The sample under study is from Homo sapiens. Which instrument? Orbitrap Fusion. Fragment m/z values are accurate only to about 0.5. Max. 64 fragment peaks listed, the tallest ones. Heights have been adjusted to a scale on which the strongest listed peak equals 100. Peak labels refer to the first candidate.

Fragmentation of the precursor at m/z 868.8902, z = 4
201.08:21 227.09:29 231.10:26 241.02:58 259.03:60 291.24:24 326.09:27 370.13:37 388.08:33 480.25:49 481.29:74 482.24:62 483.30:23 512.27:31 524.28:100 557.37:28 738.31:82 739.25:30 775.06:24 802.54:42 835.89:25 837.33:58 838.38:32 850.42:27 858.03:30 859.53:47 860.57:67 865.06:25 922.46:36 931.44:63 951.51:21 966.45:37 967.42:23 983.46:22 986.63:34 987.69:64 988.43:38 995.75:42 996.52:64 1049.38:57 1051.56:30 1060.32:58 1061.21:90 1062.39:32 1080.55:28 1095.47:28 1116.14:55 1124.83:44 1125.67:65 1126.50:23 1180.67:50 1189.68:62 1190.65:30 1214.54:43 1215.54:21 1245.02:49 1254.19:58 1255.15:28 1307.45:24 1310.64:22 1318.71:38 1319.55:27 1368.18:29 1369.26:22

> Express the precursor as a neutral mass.
3471.532 Da, i.e. (m/z − 1.00728) × 4.

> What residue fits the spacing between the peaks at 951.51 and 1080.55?
It works out to 129.04, which fits glutamate (E) (residue mass 129.04).

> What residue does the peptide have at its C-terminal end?
Lysine (K)

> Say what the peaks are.
291.24	y2 +K[Label:13C(6)15N(2)]K[Label:13C(6)15N(2)]
557.37	y4 +HE
951.51	y7 +K[Label:13C(6)15N(2)]EE
1080.55	y8 +E
802.54	y12++
931.44	y14++ +EE
995.75	y15++ +E
1060.32	y16++ +E
1124.83	y17++ +E
1189.68	y18++ +E
1254.19	y19++ +E
1318.71	y20++ +E
1368.18	y21++ +V
512.27	b4
738.31	b6 +PE
837.33	b7 +V
966.45	b8 +E
1095.47	b9 +E
858.03	y13-H2O++
1051.56	y16-H2O++
739.25	b6 isotope
838.38	b7 isotope
967.42	b8 isotope

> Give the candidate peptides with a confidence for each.
MK[Label:13C(6)15N(2)]DEPEVEEEEEEEEEEEK[Label:13C(6)15N(2)]EK[Label:13C(6)15N(2)]EEHEK[Label:13C(6)15N(2)]K[Label:13C(6)15N(2)], near certain

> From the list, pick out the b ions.
b4, b6, b7, b8 and b9.

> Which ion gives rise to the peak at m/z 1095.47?
The ion observed at m/z 1095.47 is b9. It represents the first 9 residues (MKDEPEVEE), charge 1+.

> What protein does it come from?
Kanadaptin (SLC4A1AP, Q9BWU0), residues 587 to 613.